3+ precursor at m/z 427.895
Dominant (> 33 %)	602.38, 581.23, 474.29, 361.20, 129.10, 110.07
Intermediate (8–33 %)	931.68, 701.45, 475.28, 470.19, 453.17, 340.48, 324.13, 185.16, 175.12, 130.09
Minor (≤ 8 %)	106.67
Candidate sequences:
1. HGEEQVKIWR (99%)
PTMs: none
Chemical formula: C57H88N18O16
Explained intensity: 69%
Bonds covered: 7 of 9
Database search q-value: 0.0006
Protein match: Phosphoglycerate mutase 2 (PGAM2, P15259)
Species: Homo sapiens
Observed mass: 1280.663 Da
Order taken from the database: H1-E3
Annotated peaks:
175.12  y1
361.20  y2
474.29  y3
602.38  y4
701.45  y5
324.13  b3
453.17  b4
581.23  b5
110.07  imm(H)

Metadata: In terms of species, the sample is from Homo sapiens. Sample conditions: run type: fraction series; material: kidney cortex biopsy, pooled; fraction: gel slice 18. For digestion, trypsin was used. Instrument | Q Exactive HF.